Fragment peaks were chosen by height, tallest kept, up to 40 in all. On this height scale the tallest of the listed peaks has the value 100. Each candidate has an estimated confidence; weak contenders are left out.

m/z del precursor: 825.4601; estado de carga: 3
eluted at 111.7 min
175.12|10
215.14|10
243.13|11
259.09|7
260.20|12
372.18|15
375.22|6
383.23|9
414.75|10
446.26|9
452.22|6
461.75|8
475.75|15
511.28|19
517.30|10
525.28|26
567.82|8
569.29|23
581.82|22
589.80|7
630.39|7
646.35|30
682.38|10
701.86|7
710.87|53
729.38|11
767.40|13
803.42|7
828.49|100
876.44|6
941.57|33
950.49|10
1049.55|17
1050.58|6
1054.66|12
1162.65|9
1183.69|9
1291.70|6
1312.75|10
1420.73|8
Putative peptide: LTHKHDAFVLEEILPTLAADLK, 0.99
Mods: none
Formula: C114H184N28O33
Bond coverage: 14 of 21
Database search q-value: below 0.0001
Identified fragments:
- 215.14: b2
- 243.13: internal-LE
- 259.09: internal-EE
- 260.20: y2
- 372.18: internal-LEE
- 375.22: y3
- 383.23: internal-PTLA
- 414.75: y8++
- 446.26: y4
- 452.22: internal-KHDA
- 475.75: b8++
- 517.30: y5
- 525.28: b9++
- 569.29: internal-PTLAAD
- 581.82: b10++
- 630.39: y6
- 646.35: b11++
- 701.86: b12-H2O++
- 710.87: b12++
- 767.40: b13++
- 803.42: b7
- 828.49: y8
- 941.57: y9
- 950.49: b8
- 1049.55: b9
- 1050.58: b19++
- 1054.66: y10
- 1162.65: b10
- 1183.69: y11
- 1291.70: b11
- 1312.75: y12
- 1420.73: b12

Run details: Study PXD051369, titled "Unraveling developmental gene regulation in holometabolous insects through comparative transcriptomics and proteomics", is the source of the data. The specimen is from Bombyx mori. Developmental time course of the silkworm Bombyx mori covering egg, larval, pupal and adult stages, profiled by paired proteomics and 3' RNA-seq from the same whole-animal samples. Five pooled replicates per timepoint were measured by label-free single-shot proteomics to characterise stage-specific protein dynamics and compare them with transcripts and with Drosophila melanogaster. Conditions of this sample: material: whole animal; time: pupa, day 3 post-pupation; stage: pupa. Proteins were cut into peptides with trypsin. Peptides were fragmented with HCD and the spectra were recorded on Orbitrap Exploris 480.